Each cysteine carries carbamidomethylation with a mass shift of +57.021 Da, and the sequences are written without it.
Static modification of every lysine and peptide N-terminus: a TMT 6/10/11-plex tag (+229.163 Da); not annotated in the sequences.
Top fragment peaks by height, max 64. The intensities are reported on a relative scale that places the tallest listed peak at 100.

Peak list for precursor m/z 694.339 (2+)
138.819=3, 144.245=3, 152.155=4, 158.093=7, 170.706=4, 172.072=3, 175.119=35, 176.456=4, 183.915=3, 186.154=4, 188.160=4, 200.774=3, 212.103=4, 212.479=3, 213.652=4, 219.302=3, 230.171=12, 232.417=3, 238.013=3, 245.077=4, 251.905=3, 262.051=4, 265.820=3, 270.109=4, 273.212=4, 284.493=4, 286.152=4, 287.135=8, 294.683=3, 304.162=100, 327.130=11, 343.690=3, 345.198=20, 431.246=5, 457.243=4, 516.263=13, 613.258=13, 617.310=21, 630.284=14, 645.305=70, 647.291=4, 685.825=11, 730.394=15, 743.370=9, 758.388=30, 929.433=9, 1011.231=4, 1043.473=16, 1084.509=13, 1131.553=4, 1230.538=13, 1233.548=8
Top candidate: DNGELPNDER, near certain
Modified residues: only the fixed ones | Molecular formula: C53[13C]4H91N16[15N]O23 | Matched intensity: 79% | Cleavages seen: 7 of 9 | Protein match: Neuronal cell adhesion molecule (Nrcam, Q810U4) | Species: Mus musculus | Neutral mass: 1386.663 Da
Ion assignments:
138.819=3 unknown, 144.245=3 unknown, 152.155=4 unknown, 158.093=7 y1-NH3, 170.706=4 unknown, 172.072=3 int. NG, 175.119=35 y1, 176.456=4 unknown, 183.915=3 unknown, 186.154=4 unknown, 188.160=4 unknown, 200.774=3 unknown, 212.103=4 int. PN, 212.479=3 unknown, 213.652=4 unknown, 219.302=3 unknown, 230.171=12 cleaved tag, 232.417=3 unknown, 238.013=3 unknown, 245.077=4 int. DE, 251.905=3 unknown, 262.051=4 unknown, 265.820=3 unknown, 270.109=4 unknown, 273.212=4 unknown, 284.493=4 unknown, 286.152=4 y2-H2O, 287.135=8 y2-NH3, 294.683=3 unknown, 304.162=100 y2, 327.130=11 int. PND, 343.690=3 unknown, 345.198=20 b1, 431.246=5 a2, 457.243=4 unknown, 516.263=13 b3, 613.258=13 y5-NH3, 617.310=21 a4, 630.284=14 y5, 645.305=70 b4, 647.291=4 unknown, 685.825=11 p-NH3++, 730.394=15 a5, 743.370=9 y6, 758.388=30 b5, 929.433=9 y8, 1011.231=4 unknown, 1043.473=16 y9, 1084.509=13 b8, 1131.553=4 unknown, 1230.538=13 unknown, 1233.548=8 unknown

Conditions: The sample analysed here came from Mus musculus. Experimental condition: material: spinal cord, Triton X-100 insoluble fraction; extract: 0.5% Triton X-100 insoluble fraction. Proteins were subjected to digestion with trypsin. Instrument used: Orbitrap Fusion Lumos.